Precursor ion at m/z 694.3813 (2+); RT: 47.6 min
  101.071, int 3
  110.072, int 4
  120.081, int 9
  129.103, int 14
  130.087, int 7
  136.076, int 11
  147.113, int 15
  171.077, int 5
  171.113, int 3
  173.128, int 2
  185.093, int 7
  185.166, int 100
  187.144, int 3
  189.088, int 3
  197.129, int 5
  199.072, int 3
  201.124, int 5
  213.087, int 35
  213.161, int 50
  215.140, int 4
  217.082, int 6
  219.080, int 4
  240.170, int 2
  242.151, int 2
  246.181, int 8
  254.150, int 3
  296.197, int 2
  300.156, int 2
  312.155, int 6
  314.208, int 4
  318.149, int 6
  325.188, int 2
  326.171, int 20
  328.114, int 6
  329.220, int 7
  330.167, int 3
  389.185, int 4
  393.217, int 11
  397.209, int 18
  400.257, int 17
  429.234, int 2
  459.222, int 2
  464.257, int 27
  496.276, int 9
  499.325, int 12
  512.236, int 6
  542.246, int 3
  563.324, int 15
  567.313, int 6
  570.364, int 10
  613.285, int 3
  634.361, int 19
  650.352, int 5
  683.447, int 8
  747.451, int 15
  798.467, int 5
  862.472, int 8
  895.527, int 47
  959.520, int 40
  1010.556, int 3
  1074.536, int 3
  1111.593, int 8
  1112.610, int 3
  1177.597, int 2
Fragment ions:
y1 +K 147.113
y2 +V 246.181
y3 +M(ox) 393.217
y4 +A 464.257
y5 +V 563.324
y6 +A 634.361
y7 +L 747.451
y8 +D 862.472
y9 +P 959.520
b2 +VL 213.161
b3 +T 314.208
b4 +D 429.234
y1-H2O 129.103
y1-NH3 130.087
y3-CH4SO 329.220
y4-CH4SO 400.257
y5-CH4SO 499.325
y6-CH4SO 570.364
y7-CH4SO 683.447
y9-CH4SO 895.527
y10-CH4SO 1010.556
b3-H2O 296.197
a2 185.166
AV internal 171.113
DP-CO internal 185.093
LT-CO internal 187.144
TD-CO internal 189.088
LT-H2O internal 197.129
TD-H2O internal 199.072
DP internal 213.087
LT internal 215.140
TD internal 217.082
AM(ox) internal 219.080
AVA internal 242.151
DLA internal 300.156
LTD-H2O internal 312.155
VAM(ox) internal 318.149
PDL internal 326.171
DPD internal 328.114
LTD internal 330.167
AVAM(ox) internal 389.185
PDLA internal 397.209
PDLAV internal 496.276
PDLAVA internal 567.313
Proposed peptide: VLTDPDLAVAM(ox)VK
Conf.: 99%
Formula: C61H106N14O20S
Precursor mass error: +3.7 ppm
Matched intensity: 87%
Bond coverage: 11 of 12
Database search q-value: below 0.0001
Observed mass: 1386.748 Da

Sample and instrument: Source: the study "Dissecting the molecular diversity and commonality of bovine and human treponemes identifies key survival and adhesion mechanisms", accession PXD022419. Protease: trypsin. Analysis was carried out on Q Exactive.